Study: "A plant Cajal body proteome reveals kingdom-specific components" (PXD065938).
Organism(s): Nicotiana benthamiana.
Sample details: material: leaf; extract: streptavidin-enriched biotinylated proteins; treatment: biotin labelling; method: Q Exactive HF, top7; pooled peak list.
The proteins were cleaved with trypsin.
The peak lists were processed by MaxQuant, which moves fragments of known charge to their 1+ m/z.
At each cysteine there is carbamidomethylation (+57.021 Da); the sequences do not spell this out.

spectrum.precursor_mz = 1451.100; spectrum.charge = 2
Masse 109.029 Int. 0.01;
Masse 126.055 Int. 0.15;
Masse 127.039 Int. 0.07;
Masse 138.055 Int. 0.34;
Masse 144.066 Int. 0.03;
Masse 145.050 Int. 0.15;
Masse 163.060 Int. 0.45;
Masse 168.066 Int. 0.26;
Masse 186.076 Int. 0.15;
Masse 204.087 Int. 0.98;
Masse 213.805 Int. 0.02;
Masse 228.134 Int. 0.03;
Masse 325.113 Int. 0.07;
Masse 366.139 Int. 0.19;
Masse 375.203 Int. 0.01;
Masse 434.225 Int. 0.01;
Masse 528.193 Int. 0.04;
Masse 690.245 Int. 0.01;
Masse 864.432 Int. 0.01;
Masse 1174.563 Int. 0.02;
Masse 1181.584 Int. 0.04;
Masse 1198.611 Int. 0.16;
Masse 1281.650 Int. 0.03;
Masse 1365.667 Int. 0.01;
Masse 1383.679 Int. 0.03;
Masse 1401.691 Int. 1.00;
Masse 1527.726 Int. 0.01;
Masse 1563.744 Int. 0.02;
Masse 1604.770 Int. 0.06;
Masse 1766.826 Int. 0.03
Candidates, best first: {"INFYLN[Glycan:HexNAc2Hex8]GTEK": "good"}
Modified residues: an N-glycan of composition HexNAc2Hex8 on N6 | Molecular formula: C119H189N15O67 | Monoisotopic mass: 2900.1843 Da | Explained intensity: 75%
Ions assigned: 1401.691: Y1+, 204.087: oxonium HexNAc, 138.055: oxonium HexNAc fragment, 168.066: oxonium HexNAc-2H2O, 366.139: oxonium HexHexNAc, 1198.611: Y0+, 186.076: oxonium HexNAc-H2O, 1604.770: Y2+, 528.193: oxonium Hex2HexNAc, 144.066: oxonium HexNAc fragment, 1766.826: Y3+, 228.134: b2+, 375.203: b3+, 434.225: y4+